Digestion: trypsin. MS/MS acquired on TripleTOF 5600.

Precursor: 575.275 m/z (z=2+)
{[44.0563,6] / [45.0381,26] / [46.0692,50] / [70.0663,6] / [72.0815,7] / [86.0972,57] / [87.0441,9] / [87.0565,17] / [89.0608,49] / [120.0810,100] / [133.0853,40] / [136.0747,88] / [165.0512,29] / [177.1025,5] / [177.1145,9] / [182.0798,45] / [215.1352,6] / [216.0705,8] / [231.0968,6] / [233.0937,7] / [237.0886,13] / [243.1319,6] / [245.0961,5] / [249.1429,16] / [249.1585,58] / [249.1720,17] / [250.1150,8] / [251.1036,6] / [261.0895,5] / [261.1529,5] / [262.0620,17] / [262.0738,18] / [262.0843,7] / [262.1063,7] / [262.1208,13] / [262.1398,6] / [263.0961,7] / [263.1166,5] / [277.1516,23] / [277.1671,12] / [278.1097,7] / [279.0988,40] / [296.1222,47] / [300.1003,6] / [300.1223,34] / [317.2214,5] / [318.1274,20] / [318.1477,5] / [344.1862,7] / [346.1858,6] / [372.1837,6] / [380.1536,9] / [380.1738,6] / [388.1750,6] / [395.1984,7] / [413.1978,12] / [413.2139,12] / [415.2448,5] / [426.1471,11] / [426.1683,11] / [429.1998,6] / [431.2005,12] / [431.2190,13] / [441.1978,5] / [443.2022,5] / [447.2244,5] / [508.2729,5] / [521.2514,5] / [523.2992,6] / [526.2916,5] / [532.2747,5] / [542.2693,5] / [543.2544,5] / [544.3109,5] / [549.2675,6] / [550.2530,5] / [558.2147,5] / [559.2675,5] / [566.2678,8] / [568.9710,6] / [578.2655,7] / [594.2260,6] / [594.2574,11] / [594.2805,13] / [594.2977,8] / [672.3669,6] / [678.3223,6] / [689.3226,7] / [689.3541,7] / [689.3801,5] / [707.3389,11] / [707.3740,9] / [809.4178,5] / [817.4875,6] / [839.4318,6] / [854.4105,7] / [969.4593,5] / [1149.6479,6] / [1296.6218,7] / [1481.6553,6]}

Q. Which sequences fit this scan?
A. YLSTELFNY 99%

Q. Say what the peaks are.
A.
120.08: F immonium
136.07: Y immonium
249.16: a2
86.10: L/I immonium
296.12: y2
182.08: y1
279.10: y2-NH3
300.12: internal STE-H2O
277.15: b2
318.13: internal STE
87.06: N immonium
594.28: b5
426.17: y3-NH3
707.37: b6
566.27: p-H2O^2
278.11: y2-H2O
689.35: b6-H2O
854.41: b7
346.19: b3-H2O
447.22: b4-H2O
969.46: y8-NH3
443.20: y3

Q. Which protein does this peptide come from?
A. Cysteine synthase (Lreu_1792, A5VMF7, Limosilactobacillus reuteri), residues 299 to 307.

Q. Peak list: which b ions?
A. b2, b5, b6 and b7.

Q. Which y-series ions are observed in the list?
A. y1, y2 and y3.